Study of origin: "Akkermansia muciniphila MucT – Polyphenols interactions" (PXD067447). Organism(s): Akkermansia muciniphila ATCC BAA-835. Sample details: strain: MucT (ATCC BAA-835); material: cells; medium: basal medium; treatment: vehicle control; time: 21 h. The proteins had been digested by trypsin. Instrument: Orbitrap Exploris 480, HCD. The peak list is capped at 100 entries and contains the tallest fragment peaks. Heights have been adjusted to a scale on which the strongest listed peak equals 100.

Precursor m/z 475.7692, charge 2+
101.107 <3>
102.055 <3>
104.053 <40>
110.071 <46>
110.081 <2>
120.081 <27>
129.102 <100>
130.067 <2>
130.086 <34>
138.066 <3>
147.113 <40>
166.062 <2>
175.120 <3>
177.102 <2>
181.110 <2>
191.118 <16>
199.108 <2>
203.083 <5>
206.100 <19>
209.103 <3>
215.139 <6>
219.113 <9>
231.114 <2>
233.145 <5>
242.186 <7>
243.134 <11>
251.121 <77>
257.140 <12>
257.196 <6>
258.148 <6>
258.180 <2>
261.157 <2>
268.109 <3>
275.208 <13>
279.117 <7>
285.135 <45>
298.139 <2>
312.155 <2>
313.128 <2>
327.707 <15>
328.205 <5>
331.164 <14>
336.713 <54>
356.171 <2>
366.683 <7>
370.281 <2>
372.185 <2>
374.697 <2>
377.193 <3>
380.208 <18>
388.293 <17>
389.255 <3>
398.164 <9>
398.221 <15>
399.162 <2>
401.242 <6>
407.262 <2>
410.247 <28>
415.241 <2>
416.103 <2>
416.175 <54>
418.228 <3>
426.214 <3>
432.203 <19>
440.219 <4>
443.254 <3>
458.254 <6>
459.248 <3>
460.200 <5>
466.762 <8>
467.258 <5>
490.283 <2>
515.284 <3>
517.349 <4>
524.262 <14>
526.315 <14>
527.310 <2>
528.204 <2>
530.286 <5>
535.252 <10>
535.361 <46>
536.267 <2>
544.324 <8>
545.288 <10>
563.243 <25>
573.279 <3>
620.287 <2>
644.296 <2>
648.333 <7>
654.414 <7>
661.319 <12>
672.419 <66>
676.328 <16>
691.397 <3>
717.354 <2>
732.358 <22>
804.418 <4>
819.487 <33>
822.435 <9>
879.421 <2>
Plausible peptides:
* MFHFLKK (near certain)
PTMs: none
Backbone bonds with an ion: 6 of 6
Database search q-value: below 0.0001
Species: Akkermansia muciniphila
Neutral mass: 949.524 Da
Order not shown by the fragments: none
Assignments: 101.107 [imm K] | 104.053 [imm M] | 110.071 [imm H] | 120.081 [imm F] | 129.102 [y_1-H2O] | 130.086 [y_1-NH3] | 147.113 [y_1] | 242.186 [internal LK] | 251.121 [a_2] | 257.140 [internal FH-CO] | 257.196 [y_2-H2O] | 258.180 [y_2-NH3] | 261.157 [internal FL] | 275.208 [y_2] | 279.117 [b_2] | 285.135 [internal FH] | 336.713 [y_5++] | 370.281 [y_3-H2O] | 388.293 [y_3] | 389.255 [internal FLK] | 398.164 [b_3-H2O] | 398.221 [internal HFL] | 410.247 [y_6++] | 416.175 [b_3] | 432.203 [internal FHF] | 466.762 [p-H2O++] | 467.258 [p-NH3++] | 517.349 [y_4-H2O] | 526.315 [internal HFLK] | 535.252 [a_4] | 535.361 [y_4] | 545.288 [internal FHFL] | 563.243 [b_4] | 648.333 [a_5] | 672.419 [y_5] | 676.328 [b_5] | 804.418 [b_6] | 819.487 [y_6]